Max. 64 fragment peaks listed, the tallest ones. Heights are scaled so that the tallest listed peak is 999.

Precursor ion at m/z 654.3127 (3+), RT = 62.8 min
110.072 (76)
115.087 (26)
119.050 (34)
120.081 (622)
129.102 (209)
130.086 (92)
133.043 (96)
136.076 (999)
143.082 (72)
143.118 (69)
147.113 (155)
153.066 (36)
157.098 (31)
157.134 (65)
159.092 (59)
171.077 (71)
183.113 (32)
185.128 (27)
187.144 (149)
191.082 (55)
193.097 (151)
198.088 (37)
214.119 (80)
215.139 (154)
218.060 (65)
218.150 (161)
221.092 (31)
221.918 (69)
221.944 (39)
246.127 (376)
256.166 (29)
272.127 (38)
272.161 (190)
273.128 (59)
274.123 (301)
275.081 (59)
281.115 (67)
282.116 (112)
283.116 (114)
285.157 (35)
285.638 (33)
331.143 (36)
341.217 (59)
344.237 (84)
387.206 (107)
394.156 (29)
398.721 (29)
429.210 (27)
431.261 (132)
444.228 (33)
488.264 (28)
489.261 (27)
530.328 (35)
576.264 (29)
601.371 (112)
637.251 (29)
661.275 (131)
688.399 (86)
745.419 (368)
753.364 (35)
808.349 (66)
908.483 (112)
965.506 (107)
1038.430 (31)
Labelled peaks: y1 +K = 147.113 | y2 +A = 218.150 | y4 +NV = 431.261 | y5 +V = 530.328 | y6 +A = 601.371 | y7 +S = 688.399 | y8 +G = 745.419 | y9 +Y = 908.483 | y10 +G = 965.506 | b2 +C(+57.02)L = 274.123 | b3 +I = 387.206 | b4 +G = 444.228 | b6 +C(+57.02)G = 661.275 | b7 +F = 808.349 | y1-H2O = 129.102 | y1-NH3 = 130.086 | a1 = 133.043 | a2 = 246.127 | int. GY-CO = 193.097 | int. VN = 214.119 | int. GC(+57.02) = 218.060 | int. GY = 221.092 | int. GC(+57.02)G = 275.081 | int. AVN = 285.157 | int. IGC(+57.02) = 331.143 | Imm-F = 120.081 | Imm-Y = 136.076
Matches:
1. C(+57.02)LIGC(+57.02)GFSTGYGSAVNVAK: 99%
Mods: carbamidomethylation on C1 and carbamidomethylation on C5
Molecular formula: C84H133N23O27S2
Monoisotopic mass: 1959.9183 Da
Precursor mass error: -1.0 ppm
Neutral mass: 1959.916 Da

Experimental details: Sample organism: Homo sapiens. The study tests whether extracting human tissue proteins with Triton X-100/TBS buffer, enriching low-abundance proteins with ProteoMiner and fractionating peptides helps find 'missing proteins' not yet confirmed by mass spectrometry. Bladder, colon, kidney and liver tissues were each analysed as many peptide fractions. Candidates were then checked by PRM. The sample: material: liver tissue; method: LC-MS/MS, Q Exactive HF. Spectra were acquired by HCD fragmentation.